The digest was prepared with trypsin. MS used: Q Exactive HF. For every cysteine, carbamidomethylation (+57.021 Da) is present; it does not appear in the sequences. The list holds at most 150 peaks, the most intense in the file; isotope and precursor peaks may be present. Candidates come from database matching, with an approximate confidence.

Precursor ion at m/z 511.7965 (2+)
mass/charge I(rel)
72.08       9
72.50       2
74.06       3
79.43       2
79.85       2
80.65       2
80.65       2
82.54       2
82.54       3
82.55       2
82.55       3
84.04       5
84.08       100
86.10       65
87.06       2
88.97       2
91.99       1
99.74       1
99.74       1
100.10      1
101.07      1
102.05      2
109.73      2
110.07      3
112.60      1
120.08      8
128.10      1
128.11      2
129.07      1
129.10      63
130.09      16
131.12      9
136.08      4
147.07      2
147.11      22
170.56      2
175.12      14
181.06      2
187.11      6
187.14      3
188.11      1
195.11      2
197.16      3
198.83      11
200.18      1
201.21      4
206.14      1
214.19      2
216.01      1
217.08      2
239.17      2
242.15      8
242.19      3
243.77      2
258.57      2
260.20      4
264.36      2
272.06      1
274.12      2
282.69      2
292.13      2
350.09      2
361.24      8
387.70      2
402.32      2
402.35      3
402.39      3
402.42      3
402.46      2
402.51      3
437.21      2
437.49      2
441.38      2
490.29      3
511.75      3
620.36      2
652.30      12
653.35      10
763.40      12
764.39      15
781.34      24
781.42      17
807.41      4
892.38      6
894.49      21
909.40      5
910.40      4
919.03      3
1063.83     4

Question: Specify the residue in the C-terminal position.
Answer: K, lysine.

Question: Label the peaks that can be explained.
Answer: 147.11 y(1), 260.20 y(2), 361.24 y(3), 490.29 y(4), 653.35 y(5), 781.42 y(6), 894.49 y(7), 242.19 b(2), 763.40 b(6), 129.10 y(1)-H2O, 130.09 y(1)-NH3, 764.39 y(6)-NH3, 214.19 a(2), 74.06 Imm-T, 84.04 Imm-E-H2O, 84.08 Imm-K-NH3, 86.10 Imm-L/I, 101.07 Imm-Q, 102.05 Imm-E, 136.08 Imm-Y

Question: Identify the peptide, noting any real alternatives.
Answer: KLQYETLK
Confidence in the match: confident, 99%

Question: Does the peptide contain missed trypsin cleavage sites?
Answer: Number missed: 1, directly after K1.

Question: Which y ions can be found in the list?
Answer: y1, y2, y3, y4, y5, y6 and y7.

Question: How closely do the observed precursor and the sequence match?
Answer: theoretical_mz=511.7977; error=-2.3 ppm.